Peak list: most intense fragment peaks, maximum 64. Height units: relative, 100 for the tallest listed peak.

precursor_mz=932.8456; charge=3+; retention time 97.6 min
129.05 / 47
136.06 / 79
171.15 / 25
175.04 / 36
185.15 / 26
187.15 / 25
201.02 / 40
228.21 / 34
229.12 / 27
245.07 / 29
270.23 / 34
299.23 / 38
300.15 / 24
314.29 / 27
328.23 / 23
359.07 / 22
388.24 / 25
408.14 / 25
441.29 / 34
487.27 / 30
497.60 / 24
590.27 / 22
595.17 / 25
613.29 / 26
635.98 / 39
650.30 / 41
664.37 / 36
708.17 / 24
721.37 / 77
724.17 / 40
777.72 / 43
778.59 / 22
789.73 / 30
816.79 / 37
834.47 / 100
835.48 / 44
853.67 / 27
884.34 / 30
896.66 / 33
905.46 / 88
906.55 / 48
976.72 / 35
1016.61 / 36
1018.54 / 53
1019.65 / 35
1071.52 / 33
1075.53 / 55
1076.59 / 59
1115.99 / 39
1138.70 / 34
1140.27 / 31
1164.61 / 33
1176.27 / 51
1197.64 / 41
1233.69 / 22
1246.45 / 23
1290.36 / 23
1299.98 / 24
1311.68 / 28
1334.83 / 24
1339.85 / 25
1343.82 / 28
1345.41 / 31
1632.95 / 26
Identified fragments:
175.04 → y1 +R
388.24 → y4 +AAA
487.27 → y5 +V
650.30 → y6 +Y
721.37 → y7 +A
834.47 → y8 +L
905.46 → y9 +A
1018.54 → y10 +I
1075.53 → y11 +G
1632.95 → y17
816.79 → y17^2
441.29 → b4
595.17 → b6 +PG
1164.61 → b11
129.05 → a2
1233.69 → a12
1311.68 → b27^2 or y26-H2O^2
136.06 → imm(Y)
835.48 → y8+i
906.55 → y9+i
1019.65 → y10+i
Possible sequences:
- GVLK[+43.0058]PGVELVEPTSGNTGIALAYVAAAR (confidence 85%)
Calculated monoisotopic mass: 2795.5181 Da | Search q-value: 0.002 | Order taken from the database: G1-K4, P5-G6, V7-E11, P12-T17

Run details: The protease used was trypsin. For these measurements the instrument was Orbitrap Fusion and fragmentation was done by HCD. Fragment m/z values are accurate only to about 0.5.